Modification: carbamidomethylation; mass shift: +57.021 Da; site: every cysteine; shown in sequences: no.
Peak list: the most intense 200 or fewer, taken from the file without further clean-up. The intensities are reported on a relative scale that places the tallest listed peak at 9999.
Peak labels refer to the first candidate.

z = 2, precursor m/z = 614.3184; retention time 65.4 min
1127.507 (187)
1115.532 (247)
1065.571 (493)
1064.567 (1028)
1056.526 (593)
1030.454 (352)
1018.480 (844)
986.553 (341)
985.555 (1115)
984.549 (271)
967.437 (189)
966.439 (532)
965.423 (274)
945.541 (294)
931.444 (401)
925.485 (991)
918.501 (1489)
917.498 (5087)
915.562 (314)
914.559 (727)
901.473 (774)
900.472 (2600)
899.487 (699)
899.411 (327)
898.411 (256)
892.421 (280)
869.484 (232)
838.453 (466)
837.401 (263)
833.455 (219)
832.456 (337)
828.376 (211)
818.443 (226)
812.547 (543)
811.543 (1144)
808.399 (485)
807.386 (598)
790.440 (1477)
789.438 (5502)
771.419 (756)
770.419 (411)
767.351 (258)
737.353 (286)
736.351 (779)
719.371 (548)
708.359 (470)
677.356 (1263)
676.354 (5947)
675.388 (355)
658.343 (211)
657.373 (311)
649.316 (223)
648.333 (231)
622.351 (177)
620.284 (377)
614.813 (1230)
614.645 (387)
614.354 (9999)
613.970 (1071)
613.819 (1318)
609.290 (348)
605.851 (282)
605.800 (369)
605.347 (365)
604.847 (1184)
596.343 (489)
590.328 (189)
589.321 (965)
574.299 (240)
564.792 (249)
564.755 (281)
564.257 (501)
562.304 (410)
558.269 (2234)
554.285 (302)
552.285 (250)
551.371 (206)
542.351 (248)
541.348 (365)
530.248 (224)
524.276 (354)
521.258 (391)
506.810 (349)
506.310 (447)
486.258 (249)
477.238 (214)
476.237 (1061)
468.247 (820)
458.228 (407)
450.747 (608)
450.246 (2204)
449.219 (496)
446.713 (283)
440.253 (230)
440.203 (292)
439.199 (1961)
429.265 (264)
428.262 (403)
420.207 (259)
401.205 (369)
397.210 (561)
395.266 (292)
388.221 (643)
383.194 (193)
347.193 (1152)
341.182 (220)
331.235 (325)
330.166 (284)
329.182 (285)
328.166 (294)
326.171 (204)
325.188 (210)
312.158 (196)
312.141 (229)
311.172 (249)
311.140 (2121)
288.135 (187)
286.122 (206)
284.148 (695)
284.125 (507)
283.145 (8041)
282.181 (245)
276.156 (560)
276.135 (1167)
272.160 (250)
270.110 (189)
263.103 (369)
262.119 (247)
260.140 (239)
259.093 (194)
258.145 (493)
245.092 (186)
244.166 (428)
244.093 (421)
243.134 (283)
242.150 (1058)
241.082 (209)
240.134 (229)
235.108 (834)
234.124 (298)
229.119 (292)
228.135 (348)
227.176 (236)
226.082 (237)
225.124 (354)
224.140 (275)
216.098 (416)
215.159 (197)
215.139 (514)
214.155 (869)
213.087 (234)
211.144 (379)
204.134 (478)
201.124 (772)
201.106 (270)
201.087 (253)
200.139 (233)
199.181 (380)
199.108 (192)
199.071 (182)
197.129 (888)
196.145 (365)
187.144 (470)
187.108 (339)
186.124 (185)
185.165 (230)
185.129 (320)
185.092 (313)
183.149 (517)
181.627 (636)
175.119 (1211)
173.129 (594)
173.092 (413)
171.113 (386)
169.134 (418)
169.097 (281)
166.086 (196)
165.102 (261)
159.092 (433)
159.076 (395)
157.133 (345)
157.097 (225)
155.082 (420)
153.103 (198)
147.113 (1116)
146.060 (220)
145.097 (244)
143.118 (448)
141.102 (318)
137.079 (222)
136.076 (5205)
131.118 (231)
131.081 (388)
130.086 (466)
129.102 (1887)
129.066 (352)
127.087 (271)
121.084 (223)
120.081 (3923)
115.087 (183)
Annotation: y1 = 147.113, y2 = 276.156, y3 = 347.193, y4 = 476.237, y5 = 589.321, y6 = 676.354, y7 = 789.438, y8 = 917.498, y9 = 1064.567, b2 = 311.140, b3 = 439.199, b4 = 552.285, y1-H2O = 129.102, y1-NH3 = 130.086, y2-H2O = 258.145, y3-H2O = 329.182, y3-NH3 = 330.166, y4-H2O = 458.228, y6-H2O = 658.343, y8-H2O = 899.487, y8-NH3 = 900.472, y8-H2O 2+ = 450.246, y9-NH3 2+ = 524.276, a2 = 283.145, prec-NH3 2+ = 605.800, int. EA-CO = 173.092, int. IS-CO = 173.129, int. EA = 201.087, int. IS = 201.124, int. QI-CO = 214.155, int. LE-CO = 215.139, int. LE-H2O = 225.124, int. QI = 242.150, int. LE = 243.134, int. FQ = 276.135, int. SLEA = 401.205, Imm-F = 120.081, Imm-Y = 136.076, Imm-F iso1 = 121.084, Imm-Y iso1 = 137.079, int. QI-CO iso1 = 215.159, a2 iso1 = 284.148, b2 iso1 = 312.141, b3 iso1 = 440.203, y8-H2O 2+ iso1 = 450.747, y4 iso1 = 477.238, y5 iso1 = 590.328, y6 iso1 = 677.356, y7 iso1 = 790.440, y8-NH3 iso1 = 901.473, y8 iso1 = 918.501, y9 iso1 = 1065.571
Peptide: YFQISLEAEK (99%)
Modifications: none | Elemental formula: C57H86N12O18 | Error: +3.2 ppm | Matched intensity: 50% | Bond coverage: 9 of 9 | Order not shown by the fragments: none

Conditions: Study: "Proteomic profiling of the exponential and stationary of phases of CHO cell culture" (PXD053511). The sample material stems from Cricetulus griseus. Sample details: strain: CHO-K1GS (non-antibody producing); material: cell pellet; medium: CD FortiCHO with 4 mM L-glutamine; treatment: cycloheximide before harvest; dose: 100 µg/ml for 5 min; time: 96 h (exponential phase). The protease used was trypsin. Instrument: Orbitrap Eclipse, HCD.